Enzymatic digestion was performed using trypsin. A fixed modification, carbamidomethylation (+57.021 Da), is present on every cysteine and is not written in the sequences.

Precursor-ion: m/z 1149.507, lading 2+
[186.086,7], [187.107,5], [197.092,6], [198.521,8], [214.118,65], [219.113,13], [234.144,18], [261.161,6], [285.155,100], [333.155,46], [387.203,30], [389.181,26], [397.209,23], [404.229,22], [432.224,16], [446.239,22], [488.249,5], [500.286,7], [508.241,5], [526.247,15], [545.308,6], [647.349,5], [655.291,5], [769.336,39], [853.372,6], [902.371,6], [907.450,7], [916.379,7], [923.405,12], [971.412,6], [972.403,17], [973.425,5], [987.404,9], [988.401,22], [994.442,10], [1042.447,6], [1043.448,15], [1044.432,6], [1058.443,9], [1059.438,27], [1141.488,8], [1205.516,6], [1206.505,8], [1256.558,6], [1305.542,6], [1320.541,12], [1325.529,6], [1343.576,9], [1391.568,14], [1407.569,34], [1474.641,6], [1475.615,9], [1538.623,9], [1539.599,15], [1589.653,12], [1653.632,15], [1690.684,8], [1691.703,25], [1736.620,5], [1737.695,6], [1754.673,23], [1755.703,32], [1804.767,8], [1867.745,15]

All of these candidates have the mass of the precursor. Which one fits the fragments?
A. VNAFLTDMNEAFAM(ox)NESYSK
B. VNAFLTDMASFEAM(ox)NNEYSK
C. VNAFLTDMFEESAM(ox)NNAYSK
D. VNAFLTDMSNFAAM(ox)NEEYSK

Option D. For the b and y ions, the match counts are 6 for A, 8 for B, 6 for C and 13 for D.

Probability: 85%
Also possible: VNAFLTDM(ox)SNFAAMNEEYSK 15%
Fragment assignments (first sequence):
b2-NH3: 197.092
b2: 214.118
y2: 234.144
b3: 285.155
internal-NAF: 333.155
y3: 397.209
a4: 404.229
b4: 432.224
internal-NAFL: 446.239
y4-H2O: 508.241
y4: 526.247
b5: 545.308
y5: 655.291
y6: 769.336
y7: 916.379
y8-CH4SO: 923.405
y8: 987.404
y9-CH4SO: 994.442
y9: 1058.443
y10: 1205.516